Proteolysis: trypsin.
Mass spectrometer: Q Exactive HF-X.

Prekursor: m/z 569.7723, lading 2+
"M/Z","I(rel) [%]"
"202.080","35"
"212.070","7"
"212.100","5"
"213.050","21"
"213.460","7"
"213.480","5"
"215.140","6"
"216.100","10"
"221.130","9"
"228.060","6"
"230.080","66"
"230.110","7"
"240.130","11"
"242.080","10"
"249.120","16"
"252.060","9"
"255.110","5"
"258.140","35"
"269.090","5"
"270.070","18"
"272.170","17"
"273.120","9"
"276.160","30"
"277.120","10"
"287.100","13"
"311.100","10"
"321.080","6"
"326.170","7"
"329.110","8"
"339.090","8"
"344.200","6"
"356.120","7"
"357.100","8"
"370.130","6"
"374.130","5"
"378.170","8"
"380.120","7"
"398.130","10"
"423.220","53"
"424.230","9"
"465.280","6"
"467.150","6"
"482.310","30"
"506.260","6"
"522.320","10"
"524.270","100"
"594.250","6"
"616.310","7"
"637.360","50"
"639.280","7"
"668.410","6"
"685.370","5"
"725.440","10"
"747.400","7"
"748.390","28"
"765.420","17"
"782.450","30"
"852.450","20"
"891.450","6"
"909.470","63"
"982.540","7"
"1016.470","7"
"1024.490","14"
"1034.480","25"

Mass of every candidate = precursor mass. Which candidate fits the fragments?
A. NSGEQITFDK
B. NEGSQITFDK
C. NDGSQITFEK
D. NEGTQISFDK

C - NDGSQITFEK. Matched ions (b and y): 2 for A, 1 for B, 11 for C and 1 for D.

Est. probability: 99%
Fragment assignments: y_4+ 524.270 | b_2+ 230.080 | y_8+ 909.470 | y_3+ 423.220 | y_5+ 637.360 | a_2+ 202.080 | y_2-H2O+ 258.140 | y_2+ 276.160 | y_6-NH3+ 748.390 | b_2-NH3+ 213.050 | y_7+ 852.450 | b_3-NH3+ 270.070 | y_6+ 765.420 | y_9+ 1024.490 | b_3+ 287.100 | internal-FE 277.120 | internal-SQ 216.100 | internal-GSQ 273.120 | internal-TFE 378.170 | b_4-NH3+ 357.100 | b_4-H2O+ 356.120 | y_6-H2O+ 747.400 | b_2-H2O+ 212.070 | internal-IT 215.140 | y_8-H2O+ 891.450 | y_4-H2O+ 506.260 | b_4+ 374.130 | internal-GSQ-H2O 255.110 | b_3-H2O+ 269.090